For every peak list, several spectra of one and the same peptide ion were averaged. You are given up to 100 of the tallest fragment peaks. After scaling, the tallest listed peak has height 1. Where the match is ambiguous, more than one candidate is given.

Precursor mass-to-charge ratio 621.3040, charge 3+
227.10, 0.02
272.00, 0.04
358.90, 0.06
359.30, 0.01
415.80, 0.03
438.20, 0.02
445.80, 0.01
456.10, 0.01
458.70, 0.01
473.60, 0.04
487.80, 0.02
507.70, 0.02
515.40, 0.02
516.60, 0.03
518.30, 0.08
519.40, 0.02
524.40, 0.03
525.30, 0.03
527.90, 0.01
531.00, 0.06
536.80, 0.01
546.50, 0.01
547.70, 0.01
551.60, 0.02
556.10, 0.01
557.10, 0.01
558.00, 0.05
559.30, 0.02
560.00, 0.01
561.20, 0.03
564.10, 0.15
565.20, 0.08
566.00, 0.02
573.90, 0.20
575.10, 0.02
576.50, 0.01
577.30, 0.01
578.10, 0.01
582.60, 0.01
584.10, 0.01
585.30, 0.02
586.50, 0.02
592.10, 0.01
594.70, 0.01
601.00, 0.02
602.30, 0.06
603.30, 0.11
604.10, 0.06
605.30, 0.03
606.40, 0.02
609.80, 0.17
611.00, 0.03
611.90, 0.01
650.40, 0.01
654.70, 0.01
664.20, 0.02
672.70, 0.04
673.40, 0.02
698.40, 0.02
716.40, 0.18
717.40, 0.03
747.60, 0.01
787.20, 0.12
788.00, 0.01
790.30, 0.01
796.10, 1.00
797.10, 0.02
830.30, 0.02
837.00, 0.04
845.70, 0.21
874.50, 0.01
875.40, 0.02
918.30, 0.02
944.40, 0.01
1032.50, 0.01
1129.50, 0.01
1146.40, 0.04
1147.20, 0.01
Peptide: TAVPGHVQQGGNPTPMDR (99%)
Intensity explained: 61% | Cleavages seen: 5 of 17 | Residues the ladder does not order: T1-A2, P4-G11, P13-T14, P15-R18
Peak annotations: 358.90 is y6++; 415.80 is y7++; 516.60 is b11++; 518.30 is y4; 519.40 is y4 iso1; 531.00 is y15+++; 564.10 is y16+++; 573.90 is b12++; 602.30 is y5-NH3; 672.70 is b14++; 716.40 is y6; 717.40 is y6 iso1; 787.20 is b16++ or y15-H2O++; 796.10 is y15++; 845.70 is y16++; 1146.40 is b12

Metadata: The specimen is from Schizosaccharomyces pombe. Fragmentation | CID. Fragment m/z values are accurate only to about 0.5.